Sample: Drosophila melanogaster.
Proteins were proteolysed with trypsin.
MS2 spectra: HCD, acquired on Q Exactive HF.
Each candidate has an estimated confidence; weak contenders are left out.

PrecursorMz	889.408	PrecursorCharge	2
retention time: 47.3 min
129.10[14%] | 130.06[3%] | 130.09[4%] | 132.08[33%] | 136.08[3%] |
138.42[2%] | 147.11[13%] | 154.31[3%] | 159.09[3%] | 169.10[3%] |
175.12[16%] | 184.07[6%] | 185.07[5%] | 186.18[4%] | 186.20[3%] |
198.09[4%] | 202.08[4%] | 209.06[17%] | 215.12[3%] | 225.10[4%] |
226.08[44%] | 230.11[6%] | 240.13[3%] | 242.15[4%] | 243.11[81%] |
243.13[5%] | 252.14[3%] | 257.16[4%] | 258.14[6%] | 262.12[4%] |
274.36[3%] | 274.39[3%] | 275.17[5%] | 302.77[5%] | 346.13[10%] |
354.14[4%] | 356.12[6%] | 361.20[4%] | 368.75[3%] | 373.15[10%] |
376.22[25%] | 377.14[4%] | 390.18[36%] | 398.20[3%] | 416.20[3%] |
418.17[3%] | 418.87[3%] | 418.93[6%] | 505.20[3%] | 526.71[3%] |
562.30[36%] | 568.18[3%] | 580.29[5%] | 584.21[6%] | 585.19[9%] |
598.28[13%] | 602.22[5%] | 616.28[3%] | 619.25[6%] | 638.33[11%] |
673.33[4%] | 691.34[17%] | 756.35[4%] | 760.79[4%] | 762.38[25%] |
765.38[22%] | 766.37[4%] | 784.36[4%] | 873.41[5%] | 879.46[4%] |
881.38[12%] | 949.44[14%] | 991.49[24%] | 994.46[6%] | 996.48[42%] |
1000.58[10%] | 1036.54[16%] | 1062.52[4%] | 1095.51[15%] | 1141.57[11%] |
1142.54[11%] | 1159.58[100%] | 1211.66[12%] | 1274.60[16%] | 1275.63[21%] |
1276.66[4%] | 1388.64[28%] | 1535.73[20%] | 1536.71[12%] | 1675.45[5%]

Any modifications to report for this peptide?
No.

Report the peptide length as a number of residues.
Number of residues: 15.

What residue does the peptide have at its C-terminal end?
K = lysine.

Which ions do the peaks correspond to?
{"147.11": "y1 +K", "275.17": "y2 +Q", "376.22": "y3 +T", "562.30": "y4 +W", "691.34": "y5 +E", "762.38": "y6 +A", "991.49": "y8 +TQ", "1062.52": "y9 +A", "1159.58": "y10 +P", "580.29": "y10^2+", "1274.60": "y11 +D", "1388.64": "y12 +N", "1535.73": "y13 +F", "243.11": "b2 +NQ", "390.18": "b3 +F", "619.25": "b5 +ND", "129.10": "y1-H2O", "130.09": "y1-NH3", "257.16": "y2-H2O", "258.14": "y2-NH3", "673.33": "y5-H2O", "873.41": "y7-NH3", "1141.57": "y10-H2O", "1142.54": "y10-NH3", "225.10": "b2-H2O", "226.08": "b2-NH3", "373.15": "b3-NH3", "602.22": "b5-NH3", "215.12": "a2", "169.10": "int(PA)", "230.11": "int(TQ)", "262.12": "int(FN)", "377.14": "int(FND)", "398.20": "int(PATQ)", "505.20": "int(QFND)", "598.28": "int(PATQAE)", "159.09": "immonium W"}

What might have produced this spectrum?
NQFNDPATQAEWTQK [99%]

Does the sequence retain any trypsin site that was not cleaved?
Missed cleavages: none.

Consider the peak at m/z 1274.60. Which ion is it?
Ion y11 is the peak at m/z 1274.60: the last 11 residues (DPATQAEWTQK), charge 1+.

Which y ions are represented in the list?
y1, y2, y3, y4, y5, y6, y8, y9, y10, y11, y12 and y13.